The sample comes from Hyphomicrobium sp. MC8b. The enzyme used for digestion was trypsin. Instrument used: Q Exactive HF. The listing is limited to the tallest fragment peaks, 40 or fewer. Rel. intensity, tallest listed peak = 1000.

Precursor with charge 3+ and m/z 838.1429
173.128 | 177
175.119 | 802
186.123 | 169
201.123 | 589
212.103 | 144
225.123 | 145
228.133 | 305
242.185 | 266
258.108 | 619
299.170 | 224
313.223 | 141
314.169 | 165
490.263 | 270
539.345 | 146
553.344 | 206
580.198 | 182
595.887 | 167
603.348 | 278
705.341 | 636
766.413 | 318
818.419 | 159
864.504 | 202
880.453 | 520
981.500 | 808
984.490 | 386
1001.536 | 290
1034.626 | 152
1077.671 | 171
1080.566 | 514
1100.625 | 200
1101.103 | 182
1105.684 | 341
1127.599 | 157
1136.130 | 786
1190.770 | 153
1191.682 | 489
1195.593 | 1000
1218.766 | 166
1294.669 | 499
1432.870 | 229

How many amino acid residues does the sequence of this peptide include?
Peptide length = 23 residues.

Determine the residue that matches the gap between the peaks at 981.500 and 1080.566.
The residue mass of valine (V) is 99.068, which matches the gap of 99.066.

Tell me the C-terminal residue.
It is arginine (R).

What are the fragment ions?
VT-CO internal	173.13
y1	175.12
VT internal	201.12
IN internal	228.13
b2	242.19
INA internal	299.17
b3	313.22
VDV internal	314.17
y4	490.26
b11^2	553.34
y5	603.35
y6	766.41
y7	880.45
y8	981.50
y9	1080.57
y20^2	1100.63
b11	1105.68
y21-NH3^2	1127.60
y21^2	1136.13
a12	1190.77
y22-NH3^2	1191.68
y10	1195.59
b12	1218.77
y11	1294.67
b14	1432.87

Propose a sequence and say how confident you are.
LKAAGLRPINALVDVTNYISLDR, 99%

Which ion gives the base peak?
At m/z 1195.593 the ion is y10, which denotes the last 10 residues (DVTNYISLDR), charge 1+.